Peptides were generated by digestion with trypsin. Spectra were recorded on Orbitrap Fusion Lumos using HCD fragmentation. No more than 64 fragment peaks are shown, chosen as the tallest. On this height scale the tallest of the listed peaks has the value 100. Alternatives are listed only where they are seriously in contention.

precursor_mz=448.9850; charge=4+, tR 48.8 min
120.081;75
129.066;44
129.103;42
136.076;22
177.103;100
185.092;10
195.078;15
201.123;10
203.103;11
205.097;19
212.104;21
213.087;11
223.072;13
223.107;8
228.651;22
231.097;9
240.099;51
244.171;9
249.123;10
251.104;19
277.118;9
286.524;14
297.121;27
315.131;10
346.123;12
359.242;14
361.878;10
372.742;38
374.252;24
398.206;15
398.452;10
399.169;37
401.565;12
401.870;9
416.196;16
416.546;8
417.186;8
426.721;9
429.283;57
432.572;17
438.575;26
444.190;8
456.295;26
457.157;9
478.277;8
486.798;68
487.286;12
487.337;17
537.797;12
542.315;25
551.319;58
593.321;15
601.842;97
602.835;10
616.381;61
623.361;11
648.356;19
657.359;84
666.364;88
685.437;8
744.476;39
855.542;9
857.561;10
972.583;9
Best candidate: EQGFETEDIKEIARK
Confidence: 99%
Molecular formula: C77H125N21O28
Calculated mass: 1791.9003 Da
Intensity explained: 69%
Bond coverage: 10 of 14
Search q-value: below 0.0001
Stretches of unproven order: E1-G3, A13-K15
Annotated peaks: 374.252 = y3, 487.337 = y4, 244.171 = y4++, 616.381 = y5, 744.476 = y6, 372.742 = y6++, 857.561 = y7, 429.283 = y7++, 286.524 = y7+++, 972.583 = y8, 486.798 = y8++, 551.319 = y9++, 601.842 = y10++, 401.565 = y10+++, 666.364 = y11++, 315.131 = b3, 129.103 = y1-H2O, 542.315 = y9-H2O++, 657.359 = y11-H2O++, 240.099 = b2-H2O, 297.121 = b3-H2O, 444.190 = b4-H2O, 177.103 = internal GF-CO, 203.103 = internal ET-CO, 205.097 = internal GF, 213.087 = internal ET-H2O, 231.097 = internal ET, 249.123 = internal FE-CO, 277.118 = internal FE, 346.123 = internal TED, 120.081 = F immonium